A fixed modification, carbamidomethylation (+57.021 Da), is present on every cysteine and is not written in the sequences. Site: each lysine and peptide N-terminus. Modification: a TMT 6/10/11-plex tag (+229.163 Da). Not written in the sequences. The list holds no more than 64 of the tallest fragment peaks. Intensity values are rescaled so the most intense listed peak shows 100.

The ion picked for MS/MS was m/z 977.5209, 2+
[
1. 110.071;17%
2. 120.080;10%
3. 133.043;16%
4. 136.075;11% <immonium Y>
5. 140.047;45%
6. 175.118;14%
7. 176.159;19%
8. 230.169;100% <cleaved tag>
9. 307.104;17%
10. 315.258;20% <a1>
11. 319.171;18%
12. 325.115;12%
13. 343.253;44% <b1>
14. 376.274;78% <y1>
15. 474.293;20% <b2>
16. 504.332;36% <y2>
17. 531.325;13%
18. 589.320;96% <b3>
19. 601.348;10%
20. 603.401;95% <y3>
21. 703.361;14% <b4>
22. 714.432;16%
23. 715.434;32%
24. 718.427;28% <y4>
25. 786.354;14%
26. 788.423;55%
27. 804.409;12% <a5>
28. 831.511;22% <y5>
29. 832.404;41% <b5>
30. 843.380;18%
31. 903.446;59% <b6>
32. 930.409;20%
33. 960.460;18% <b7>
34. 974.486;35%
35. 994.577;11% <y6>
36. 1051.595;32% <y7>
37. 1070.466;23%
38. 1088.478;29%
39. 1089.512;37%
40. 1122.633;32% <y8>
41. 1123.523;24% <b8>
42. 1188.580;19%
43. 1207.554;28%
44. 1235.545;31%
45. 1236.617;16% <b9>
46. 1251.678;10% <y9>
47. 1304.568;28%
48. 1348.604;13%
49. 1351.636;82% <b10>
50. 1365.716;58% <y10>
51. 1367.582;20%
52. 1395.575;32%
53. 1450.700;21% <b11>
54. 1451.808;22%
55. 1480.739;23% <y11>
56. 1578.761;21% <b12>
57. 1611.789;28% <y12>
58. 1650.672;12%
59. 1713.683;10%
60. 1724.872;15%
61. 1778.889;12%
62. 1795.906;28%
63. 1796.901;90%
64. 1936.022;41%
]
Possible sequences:
* LMDNEAGYLDVQK: confident
Chemical formula: C80[13C]8H142N18[15N]2O27S | Theoretical neutral mass: 1953.0283 Da | Share of listed intensity explained: 55% | Bond coverage: 12 of 12 | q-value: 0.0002 | Protein match: Uncharacterized protein (NEMVEDRAFT_v1g208918, A7S9P0) | Location: 296-308 | Taxon: Nematostella vectensis | Order not shown by the fragments: none

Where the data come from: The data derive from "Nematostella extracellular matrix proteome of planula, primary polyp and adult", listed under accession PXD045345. Sample from Nematostella vectensis. The sample: material: decellularized mesoglea (extracellular matrix). Protease: trypsin. The experiment used Q Exactive as its mass spectrometer.